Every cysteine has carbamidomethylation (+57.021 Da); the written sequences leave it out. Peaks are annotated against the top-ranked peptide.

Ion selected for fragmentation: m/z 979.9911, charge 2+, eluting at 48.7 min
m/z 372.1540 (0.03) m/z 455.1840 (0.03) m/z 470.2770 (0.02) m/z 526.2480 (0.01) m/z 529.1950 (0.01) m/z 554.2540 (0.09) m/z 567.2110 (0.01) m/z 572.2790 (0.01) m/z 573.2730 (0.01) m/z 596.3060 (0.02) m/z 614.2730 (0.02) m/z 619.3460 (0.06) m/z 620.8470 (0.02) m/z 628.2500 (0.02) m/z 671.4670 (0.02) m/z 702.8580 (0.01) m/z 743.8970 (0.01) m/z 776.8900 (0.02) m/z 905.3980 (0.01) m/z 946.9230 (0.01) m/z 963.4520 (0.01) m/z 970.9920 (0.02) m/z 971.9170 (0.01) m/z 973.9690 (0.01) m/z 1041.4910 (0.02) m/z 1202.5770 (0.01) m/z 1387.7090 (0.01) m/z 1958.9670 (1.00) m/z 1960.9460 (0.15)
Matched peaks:
372.1540	b3
455.1840	b4-H2O
554.2540	b5-H2O
614.2730	b11++
619.3460	y5
743.8970	y13++
776.8900	b14++
970.9920	parent-H2O++
1041.4910	b9
1387.7090	y12
1958.9670	parent
First choice: [Formyl]-QNTTVDKPEDAIVIEMK, 0.40
Measured neutral mass: 1957.968 Da

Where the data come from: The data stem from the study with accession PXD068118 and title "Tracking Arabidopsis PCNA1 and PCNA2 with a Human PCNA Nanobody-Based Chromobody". The biological material was derived from Arabidopsis thaliana. Recorded for this sample: material: flower buds; genotype: pPCNA1-PCNA1-TagRFP expressing; treatment: pull-down with RFP-Trap; extract: formaldehyde cross-linked RFP-Trap immunoprecipitate. Peptides were generated by digestion with trypsin. Measured on timsTOF Pro 2.